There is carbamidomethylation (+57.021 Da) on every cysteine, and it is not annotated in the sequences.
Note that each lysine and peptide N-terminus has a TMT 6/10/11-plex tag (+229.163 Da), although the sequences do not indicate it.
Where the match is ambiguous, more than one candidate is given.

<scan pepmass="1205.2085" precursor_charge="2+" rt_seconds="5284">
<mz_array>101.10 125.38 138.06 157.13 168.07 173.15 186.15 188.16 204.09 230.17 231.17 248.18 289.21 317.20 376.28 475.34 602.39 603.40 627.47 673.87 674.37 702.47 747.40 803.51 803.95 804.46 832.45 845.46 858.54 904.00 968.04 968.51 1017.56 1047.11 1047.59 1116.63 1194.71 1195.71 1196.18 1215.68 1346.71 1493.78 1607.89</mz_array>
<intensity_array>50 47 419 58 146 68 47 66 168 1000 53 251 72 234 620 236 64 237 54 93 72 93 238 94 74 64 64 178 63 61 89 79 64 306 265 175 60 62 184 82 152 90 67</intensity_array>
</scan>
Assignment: SPSKEEVMFLTVQVK - confident
Molecular formula: C101[13C]12H188N21[15N]3O30S | Intensity explained: 66% | Backbone bonds with an ion: 11 of 14 | Protein match: Alpha-2-macroglobulin (A2M, A0ABI7YCN6) | Species: Felis catus
What each peak is:
- 230.17: intact tag
- 289.21: a1
- 317.20: b1
- 376.28: y1
- 475.34: y2
- 603.40: y3
- 673.87: b8 2+
- 702.47: y4
- 747.40: b9 2+
- 803.51: y5
- 803.95: b10 2+
- 845.46: b11-H2O 2+
- 858.54: b4
- 904.00: b12 2+
- 968.04: b13 2+
- 1017.56: b14 2+
- 1047.11: y14 2+
- 1116.63: b6
- 1194.71: y8
- 1195.71: y8 13C
- 1196.18: prec-H2O 2+
- 1215.68: b7
- 1493.78: b9

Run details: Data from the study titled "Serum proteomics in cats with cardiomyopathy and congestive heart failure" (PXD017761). Species of origin: Felis catus. The sample: material: serum. Digestion of the proteins employed trypsin. Data acquired on Q Exactive.